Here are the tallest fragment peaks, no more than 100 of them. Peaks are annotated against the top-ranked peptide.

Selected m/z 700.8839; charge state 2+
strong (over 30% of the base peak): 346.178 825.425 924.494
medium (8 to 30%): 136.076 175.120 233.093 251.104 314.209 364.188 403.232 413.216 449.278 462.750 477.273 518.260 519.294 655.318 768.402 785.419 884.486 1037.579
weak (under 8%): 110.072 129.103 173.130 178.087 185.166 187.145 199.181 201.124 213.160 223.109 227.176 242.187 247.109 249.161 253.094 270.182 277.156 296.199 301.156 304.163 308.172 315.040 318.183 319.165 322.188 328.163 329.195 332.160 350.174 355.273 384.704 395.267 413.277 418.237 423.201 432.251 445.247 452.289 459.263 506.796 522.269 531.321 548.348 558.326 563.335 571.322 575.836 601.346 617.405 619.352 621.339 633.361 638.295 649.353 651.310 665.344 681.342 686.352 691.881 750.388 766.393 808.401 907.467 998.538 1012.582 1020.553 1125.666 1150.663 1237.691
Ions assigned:
ion	m/z
imm H	110.072
imm Y	136.076
int SL-CO	173.130
y(1)	175.120
int LV-CO	185.166
int LL-CO	199.181
int SL	201.124
int LV	213.160
a(2)	223.109
int LL	227.176
b(2)-H2O	233.093
b(2)	251.104
int HD	253.094
int LVG	270.182
int SLL-H2O	296.199
y(2)	304.163
int GIH	308.172
int SLL	314.209
b(3)-H2O	346.178
b(3)	364.188
y(6)²⁺	384.704
y(3)	403.232
y(7)²⁺	413.216
int SLLV	413.277
int GIHD	423.201
a(4)	449.278
b(4)-H2O	459.263
y(8)²⁺	462.750
b(4)	477.273
y(4)	518.260
y(9)²⁺	519.294
b(5)-H2O	558.326
y(10)²⁺	575.836
y(11)²⁺	619.352
b(6)	633.361
y(5)-NH3	638.295
y(5)	655.318
parent-H2O²⁺	691.881
y(6)-H2O	750.388
y(6)	768.402
y(7)-NH3	808.401
y(7)	825.425
y(8)-NH3	907.467
y(8)	924.494
b(9)	998.538
y(9)-NH3	1020.553
y(9)	1037.579
y(10)	1150.663
y(11)	1237.691
ID: YSLLVGIHDVER [very high]
Modified residues: none
Molecular formula: C63H101N17O19
Taxon: Homo sapiens
Residues whose order the peaks leave open: none

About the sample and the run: The sample was prepared from Homo sapiens. Fragmentation = HCD.